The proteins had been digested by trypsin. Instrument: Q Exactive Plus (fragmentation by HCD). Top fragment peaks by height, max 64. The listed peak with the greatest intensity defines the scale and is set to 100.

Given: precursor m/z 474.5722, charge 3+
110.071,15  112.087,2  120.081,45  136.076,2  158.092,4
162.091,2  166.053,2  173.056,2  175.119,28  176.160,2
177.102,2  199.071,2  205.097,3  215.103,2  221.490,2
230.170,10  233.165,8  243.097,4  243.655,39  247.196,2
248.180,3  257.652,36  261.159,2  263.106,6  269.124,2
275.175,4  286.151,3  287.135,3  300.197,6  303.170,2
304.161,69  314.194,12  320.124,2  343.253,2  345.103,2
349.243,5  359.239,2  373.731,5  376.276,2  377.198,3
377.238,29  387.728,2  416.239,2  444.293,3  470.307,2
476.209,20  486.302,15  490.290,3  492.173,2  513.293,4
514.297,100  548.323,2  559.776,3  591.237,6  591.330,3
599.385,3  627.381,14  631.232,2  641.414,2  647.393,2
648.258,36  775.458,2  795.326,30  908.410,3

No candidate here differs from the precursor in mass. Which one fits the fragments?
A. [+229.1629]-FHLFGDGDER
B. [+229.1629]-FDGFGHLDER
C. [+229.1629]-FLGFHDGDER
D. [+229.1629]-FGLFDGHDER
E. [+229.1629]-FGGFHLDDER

Answer A: [+229.1629]-FHLFGDGDER.

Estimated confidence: confident, 99%
Annotated peaks: 110.07 imm(H); 112.09 imm(R-NH3); 120.08 imm(F); 158.09 y1-NH3; 173.06 int GD; 175.12 y1; 177.10 int FG-CO; 205.10 int FG; 230.17 whole tag; 233.17 int LF-CO; 257.65 b2^2+; 261.16 int LF; 286.15 y2-H2O; 287.14 y2-NH3; 304.16 y2; 314.19 b3^2+; 320.12 int FGD; 345.10 int GDGD; 349.24 a1; 377.24 b1; 387.73 b4^2+; 416.24 b5^2+; 476.21 y4; 486.30 a2; 514.30 b2; 559.78 b8^2+; 591.24 y5; 599.39 a3; 627.38 b3; 631.23 y6-NH3; 648.26 y6; 795.33 y7; 908.41 y8